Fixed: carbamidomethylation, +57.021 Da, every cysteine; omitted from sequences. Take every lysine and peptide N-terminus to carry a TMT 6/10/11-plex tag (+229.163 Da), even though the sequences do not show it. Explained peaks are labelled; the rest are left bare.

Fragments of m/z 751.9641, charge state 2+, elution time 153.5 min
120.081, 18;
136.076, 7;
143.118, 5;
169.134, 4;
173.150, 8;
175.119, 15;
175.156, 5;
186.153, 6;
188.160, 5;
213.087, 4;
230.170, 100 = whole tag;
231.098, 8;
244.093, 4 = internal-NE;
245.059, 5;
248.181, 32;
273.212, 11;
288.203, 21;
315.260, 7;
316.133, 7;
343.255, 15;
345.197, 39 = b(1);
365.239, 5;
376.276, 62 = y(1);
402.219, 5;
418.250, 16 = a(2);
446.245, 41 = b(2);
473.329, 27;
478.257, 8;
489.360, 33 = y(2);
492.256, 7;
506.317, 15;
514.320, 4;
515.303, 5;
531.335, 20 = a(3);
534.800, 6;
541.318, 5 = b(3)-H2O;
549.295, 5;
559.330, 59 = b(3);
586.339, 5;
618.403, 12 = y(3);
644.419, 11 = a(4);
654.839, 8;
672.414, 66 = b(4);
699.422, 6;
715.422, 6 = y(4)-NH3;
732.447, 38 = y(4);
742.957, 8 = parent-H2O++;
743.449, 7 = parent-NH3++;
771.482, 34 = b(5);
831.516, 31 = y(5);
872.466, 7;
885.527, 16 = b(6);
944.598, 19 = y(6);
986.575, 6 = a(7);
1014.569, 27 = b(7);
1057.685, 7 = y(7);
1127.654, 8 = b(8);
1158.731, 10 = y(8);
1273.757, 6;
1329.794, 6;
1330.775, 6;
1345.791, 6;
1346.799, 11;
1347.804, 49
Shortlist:
  DTLLVNELK (0.99)
PTMs: only the fixed ones | Elemental formula: C62[13C]8H121N13[15N]2O20 | Mass error: +1.0 ppm | Bonds covered: 8 of 8 | Organism: Homo sapiens | Peptide ends: one end was not made by the enzyme | Residues the ladder does not order: none

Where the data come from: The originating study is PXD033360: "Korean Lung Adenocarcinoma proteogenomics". Species sampled: Homo sapiens. Experimental condition: material: lung tissue; clinical group: never-smoker lung adenocarcinoma without EGFR or ALK alteration; extract: tryptic peptides, high-pH reversed-phase fraction, global proteome; fraction: 19. Digestion protease: trypsin. Spectra were acquired by HCD fragmentation; the instrument was Q Exactive.